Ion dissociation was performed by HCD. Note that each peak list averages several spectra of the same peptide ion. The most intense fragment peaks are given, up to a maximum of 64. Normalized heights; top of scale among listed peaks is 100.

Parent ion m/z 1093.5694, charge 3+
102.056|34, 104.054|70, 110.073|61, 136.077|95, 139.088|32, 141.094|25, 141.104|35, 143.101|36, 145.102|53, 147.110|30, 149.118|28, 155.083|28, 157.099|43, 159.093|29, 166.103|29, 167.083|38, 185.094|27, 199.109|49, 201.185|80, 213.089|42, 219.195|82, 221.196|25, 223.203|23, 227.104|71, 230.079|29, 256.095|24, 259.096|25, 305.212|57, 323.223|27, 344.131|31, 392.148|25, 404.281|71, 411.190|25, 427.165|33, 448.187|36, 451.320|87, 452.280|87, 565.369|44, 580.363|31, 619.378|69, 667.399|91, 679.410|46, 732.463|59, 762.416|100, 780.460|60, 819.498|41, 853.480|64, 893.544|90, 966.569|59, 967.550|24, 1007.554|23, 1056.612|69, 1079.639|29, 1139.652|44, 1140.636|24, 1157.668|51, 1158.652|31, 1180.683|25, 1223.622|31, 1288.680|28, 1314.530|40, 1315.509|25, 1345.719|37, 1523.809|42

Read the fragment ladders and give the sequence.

The precursor has m/z 1093.5694 and charge 3+, which gives a neutral mass of 3277.686 Da.

y-ion ladder, read starting at the C-terminus, from H2O plus a proton (19.018):
y1 451.320: +432.302 = K(+304.21)
y2 580.363: +129.043 = E
y3 667.399: +87.036 = S
y4 853.480: +186.081 = W
y5 966.569: +113.089 = L/I
y6 1079.639: +113.070 = L/I
y7 1180.683: +101.044 = T
y? 1523.809: +343.126 = unidentified residues
Mass difference, last y ion to MH+: 1754.88 = unidentified residues

From a start of one proton (1.007), the b ions read from the N-terminal end:
b1 452.280: +451.273 = F with the terminal +304.21
b2 565.369: +113.089 = L/I
b3 679.410: +114.041 = N
b4 780.460: +101.050 = T
b5 893.544: +113.084 = L/I
b6 1056.612: +163.068 = Y
b7 1157.668: +101.056 = T
b9 1345.719: +188.051 = a gap, perhaps G + M

The complement of y 1523.809 lies 410.17 from b 1345.719: unidentified residues

Together the steps give (+304.21)-FLNTLYT(188.051 Da)(410.17 Da)(343.126 Da)TLLWSEK(+304.21), with each open stretch written as its mass. Any L could be I.

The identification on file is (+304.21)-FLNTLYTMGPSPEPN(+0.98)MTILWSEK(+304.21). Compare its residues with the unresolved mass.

188.051 = MG (calculated 188.062)
410.17 = PSPE (calculated 410.180)
343.126 = PN(+0.98)M (calculated 343.120)
Calculated mass 3277.686 Da; observed 3277.686 Da.

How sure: high, 99%
Explained peaks: imm. E at 102.056, imm. M at 104.054, imm. Y at 136.077, internal GP at 155.083, internal PS-CO at 157.099, imm. W at 159.093, internal PS-H2O at 167.083, internal PS at 185.094, internal PE-CO at 199.109, internal PN(+0.98) at 213.089, internal PE at 227.104, tag ion at 305.212, internal PN(+0.98)M at 344.131, internal PSPE at 411.190, y1 at 451.320, b1 at 452.280, b2 at 565.369, y2 at 580.363, y3 at 667.399, b3 at 679.410, y10(2+) at 762.416, b4 at 780.460, y4 at 853.480, b5 at 893.544, y5 at 966.569, b6 at 1056.612, y6 at 1079.639, b7-H2O at 1139.652, b7-NH3 at 1140.636, b7 at 1157.668, b7 M+1 at 1158.652, y7 at 1180.683, b8 at 1288.680, b9 at 1345.719, y10 at 1523.809